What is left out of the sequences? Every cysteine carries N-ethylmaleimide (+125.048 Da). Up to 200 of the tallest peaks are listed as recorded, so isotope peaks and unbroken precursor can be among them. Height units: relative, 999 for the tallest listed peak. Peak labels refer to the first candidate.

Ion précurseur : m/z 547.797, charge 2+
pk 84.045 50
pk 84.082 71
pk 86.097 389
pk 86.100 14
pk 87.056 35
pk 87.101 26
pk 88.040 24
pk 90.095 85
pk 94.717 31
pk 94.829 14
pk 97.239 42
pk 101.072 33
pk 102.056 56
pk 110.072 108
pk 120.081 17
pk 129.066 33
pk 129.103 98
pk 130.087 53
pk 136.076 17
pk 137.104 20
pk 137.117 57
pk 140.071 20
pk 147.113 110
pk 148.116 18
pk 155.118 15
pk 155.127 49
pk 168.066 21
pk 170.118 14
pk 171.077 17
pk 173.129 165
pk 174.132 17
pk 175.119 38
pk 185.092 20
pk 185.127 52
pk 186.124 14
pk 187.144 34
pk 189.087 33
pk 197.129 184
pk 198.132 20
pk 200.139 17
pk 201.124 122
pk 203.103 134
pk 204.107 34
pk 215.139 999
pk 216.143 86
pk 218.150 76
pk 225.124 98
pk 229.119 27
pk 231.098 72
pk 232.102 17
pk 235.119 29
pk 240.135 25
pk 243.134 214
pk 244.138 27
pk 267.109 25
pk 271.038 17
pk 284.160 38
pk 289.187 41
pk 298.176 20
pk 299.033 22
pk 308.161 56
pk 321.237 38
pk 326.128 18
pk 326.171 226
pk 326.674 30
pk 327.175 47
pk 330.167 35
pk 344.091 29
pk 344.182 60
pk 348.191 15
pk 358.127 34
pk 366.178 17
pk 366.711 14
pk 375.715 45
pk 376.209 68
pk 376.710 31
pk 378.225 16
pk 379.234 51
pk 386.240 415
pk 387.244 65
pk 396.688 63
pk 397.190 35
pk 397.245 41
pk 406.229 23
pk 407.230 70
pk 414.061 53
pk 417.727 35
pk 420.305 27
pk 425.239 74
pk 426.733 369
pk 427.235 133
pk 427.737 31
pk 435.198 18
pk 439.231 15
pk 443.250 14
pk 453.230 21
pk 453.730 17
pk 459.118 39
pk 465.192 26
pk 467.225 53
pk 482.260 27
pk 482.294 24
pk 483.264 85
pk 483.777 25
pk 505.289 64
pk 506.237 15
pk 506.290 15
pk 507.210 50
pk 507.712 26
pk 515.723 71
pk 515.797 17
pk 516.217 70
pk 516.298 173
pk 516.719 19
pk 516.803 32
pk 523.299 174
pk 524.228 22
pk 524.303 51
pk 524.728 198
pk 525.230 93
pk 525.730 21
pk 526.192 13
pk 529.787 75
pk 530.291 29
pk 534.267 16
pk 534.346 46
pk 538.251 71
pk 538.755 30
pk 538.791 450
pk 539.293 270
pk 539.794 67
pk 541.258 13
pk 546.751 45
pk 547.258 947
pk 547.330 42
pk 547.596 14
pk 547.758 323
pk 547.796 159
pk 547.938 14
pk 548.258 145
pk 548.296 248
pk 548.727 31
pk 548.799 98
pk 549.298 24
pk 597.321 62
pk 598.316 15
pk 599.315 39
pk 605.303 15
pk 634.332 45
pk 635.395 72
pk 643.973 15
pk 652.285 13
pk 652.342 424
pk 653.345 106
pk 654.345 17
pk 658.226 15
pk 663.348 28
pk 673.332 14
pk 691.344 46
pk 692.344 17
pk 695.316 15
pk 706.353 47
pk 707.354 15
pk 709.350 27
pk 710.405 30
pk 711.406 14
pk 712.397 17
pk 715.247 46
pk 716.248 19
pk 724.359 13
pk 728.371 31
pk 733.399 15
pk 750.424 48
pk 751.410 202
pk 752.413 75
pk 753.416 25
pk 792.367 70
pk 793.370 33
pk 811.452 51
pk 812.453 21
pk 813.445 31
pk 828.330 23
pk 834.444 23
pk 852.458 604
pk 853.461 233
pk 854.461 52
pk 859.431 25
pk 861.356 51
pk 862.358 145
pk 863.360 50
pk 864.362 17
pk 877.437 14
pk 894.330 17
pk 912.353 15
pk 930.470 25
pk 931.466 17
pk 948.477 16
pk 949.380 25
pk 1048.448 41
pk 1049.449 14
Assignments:
| m/z | ion |
|---|---|
| 147.11 | y1 |
| 218.15 | y2 |
| 289.19 | y3 |
| 386.24 | y4 |
| 523.30 | y5 |
| 652.34 | y6 |
| 751.41 | y7 |
| 376.21 | y7++ |
| 852.46 | y8 |
| 426.73 | y8++ |
| 243.13 | b2 |
| 344.18 | b3 |
| 443.25 | b4 |
| 709.35 | b6 |
| 877.44 | b8 |
| 948.48 | b9 |
| 129.10 | y1-H2O |
| 130.09 | y1-NH3 |
| 200.14 | y2-H2O |
| 201.12 | y2-NH3 |
| 834.44 | y8-H2O |
| 417.73 | y8-H2O++ |
| 225.12 | b2-H2O |
| 326.17 | b3-H2O |
| 425.24 | b4-H2O |
| 691.34 | b6-H2O |
| 859.43 | b8-H2O |
| 930.47 | b9-H2O |
| 102.06 | a1 |
| 215.14 | a2 |
| 538.79 | precursor-H2O++ |
| 547.80 | precursor++ |
| 229.12 | internal VQ[+0.9840] |
| 235.12 | internal HP |
| 240.14 | internal PAA |
| 267.11 | internal Q[+0.9840]H |
| 330.17 | internal TVQ[+0.9840] |
| 366.18 | internal VQ[+0.9840]H |
| 435.20 | internal Q[+0.9840]HPA |
| 467.23 | internal TVQ[+0.9840]H |
| 84.05 | Imm-E-H2O |
| 84.08 | Imm-K-NH3 |
| 86.10 | Imm-L/I |
| 110.07 | Imm-H |
| 87.10 | Imm-L/I M+1 |
| 148.12 | y1 M+1 |
| 216.14 | a2 M+1 |
| 244.14 | b2 M+1 |
| 327.18 | b3-H2O M+1 |
| 376.71 | y7++ M+1 |
| 387.24 | y4 M+1 |
| 427.24 | y8++ M+1 |
| 427.74 | y8++ M+2 |
| 524.30 | y5 M+1 |
| 539.29 | precursor-H2O++ M+1 |
| 539.79 | precursor-H2O++ M+2 |
| 653.35 | y6 M+1 |
| 654.35 | y6 M+2 |
| 692.34 | b6-H2O M+1 |
| 752.41 | y7 M+1 |
| 753.42 | y7 M+2 |
| 853.46 | y8 M+1 |
| 854.46 | y8 M+2 |
| 931.47 | b9-H2O M+1 |
Top hit: EITVQ[+0.9840]HPAAK
Chance of being right: 99%
PTMs: deamidation on Q5 | Molecular formula: C48H79N13O16 | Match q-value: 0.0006 | Species: Drosophila melanogaster | Neutral mass: 1093.579 Da | Order taken from the database: E1-I2

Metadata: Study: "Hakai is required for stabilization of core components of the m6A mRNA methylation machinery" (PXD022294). Derived from Drosophila melanogaster. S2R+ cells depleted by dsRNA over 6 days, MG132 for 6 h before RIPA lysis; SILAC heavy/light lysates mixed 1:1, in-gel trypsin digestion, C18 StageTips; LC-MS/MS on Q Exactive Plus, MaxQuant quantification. Proteolysis was carried out with trypsin. The instrument in this experiment was Q Exactive Plus; ions were fragmented by HCD.